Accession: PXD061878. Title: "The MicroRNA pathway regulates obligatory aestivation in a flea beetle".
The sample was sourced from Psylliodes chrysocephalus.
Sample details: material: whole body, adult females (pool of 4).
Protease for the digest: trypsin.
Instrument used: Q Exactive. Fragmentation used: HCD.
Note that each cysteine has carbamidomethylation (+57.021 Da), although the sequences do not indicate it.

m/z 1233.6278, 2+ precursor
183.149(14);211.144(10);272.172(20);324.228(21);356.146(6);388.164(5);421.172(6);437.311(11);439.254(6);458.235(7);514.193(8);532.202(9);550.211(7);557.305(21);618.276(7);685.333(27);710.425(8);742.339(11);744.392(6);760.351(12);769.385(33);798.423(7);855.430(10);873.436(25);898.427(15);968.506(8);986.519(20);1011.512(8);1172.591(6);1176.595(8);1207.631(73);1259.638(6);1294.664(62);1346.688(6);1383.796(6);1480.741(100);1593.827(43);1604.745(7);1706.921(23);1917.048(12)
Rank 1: EFGTDPILIWSPVIEPDVGEPR
Confidence in the match: 0.99
Close rivals: none
Mods: none
Chemical formula: C114H172N26O35
Share of listed intensity explained: 87%
Source protein: Carboxylic ester hydrolase (PSYICH_LOCUS8580, A0A9P0CX68)
Organism: Psylliodes chrysocephalus
Residues whose order the peaks leave open: E1-D5, P6-I7, P12-V13, P16-D17, G19-E20, P21-R22
Marked peaks:
183.149(14) internal-PI-CO;211.144(10) internal-PI;272.172(20) y2;324.228(21) internal-PIL;356.146(6) unassigned;388.164(5) unassigned;421.172(6) internal-FGTD;437.311(11) internal-PILI;439.254(6) internal-DPIL;458.235(7) y4;514.193(8) unassigned;532.202(9) b5-H2O;550.211(7) b5;557.305(21) y5;618.276(7) unassigned;685.333(27) unassigned;710.425(8) internal-PILIWS;742.339(11) b7-H2O;744.392(6) unassigned;760.351(12) b7;769.385(33) y7;798.423(7) unassigned;855.430(10) b8-H2O;873.436(25) b8;898.427(15) y8;968.506(8) b9-H2O;986.519(20) b9;1011.512(8) y9;1172.591(6) b10;1176.595(8) unassigned;1207.631(73) y11;1259.638(6) b11;1294.664(62) y12;1346.688(6) unassigned;1383.796(6) unassigned;1480.741(100) y13;1593.827(43) y14;1604.745(7) unassigned;1706.921(23) y15;1917.048(12) y17